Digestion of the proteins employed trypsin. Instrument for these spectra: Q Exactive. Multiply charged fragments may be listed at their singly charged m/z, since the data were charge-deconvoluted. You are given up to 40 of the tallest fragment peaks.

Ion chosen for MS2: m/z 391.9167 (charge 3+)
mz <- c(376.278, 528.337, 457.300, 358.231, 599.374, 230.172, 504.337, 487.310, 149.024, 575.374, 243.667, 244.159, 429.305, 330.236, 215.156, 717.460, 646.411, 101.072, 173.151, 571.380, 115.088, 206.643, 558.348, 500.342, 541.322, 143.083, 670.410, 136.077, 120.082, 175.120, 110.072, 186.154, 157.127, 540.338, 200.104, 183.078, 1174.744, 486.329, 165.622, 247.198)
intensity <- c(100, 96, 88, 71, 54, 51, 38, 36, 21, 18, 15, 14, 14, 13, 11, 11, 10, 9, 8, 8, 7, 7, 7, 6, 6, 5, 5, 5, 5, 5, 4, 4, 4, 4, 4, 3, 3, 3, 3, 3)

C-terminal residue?
Residue: lysine (K).

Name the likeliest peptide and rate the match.
(tmt)-QVAAAQK(tmt)
Probability correct: 0.99

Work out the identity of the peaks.
101.072 [imm(Q)]; 115.088 [int. AA-CO]; 143.083 [int. AA]; 200.104 [int. AQ]; 230.172 [tag ion]; 244.159 [y2-NH3^2+]; 330.236 [a1]; 358.231 [b1]; 376.278 [y1]; 429.305 [a2]; 457.300 [b2]; 486.329 [y2-H2O]; 487.310 [y2-NH3]; 500.342 [a3]; 504.337 [y2]; 528.337 [b3]; 558.348 [y3-NH3]; 571.380 [a4]; 575.374 [y3]; 599.374 [b4]; 646.411 [y4]; 670.410 [b5]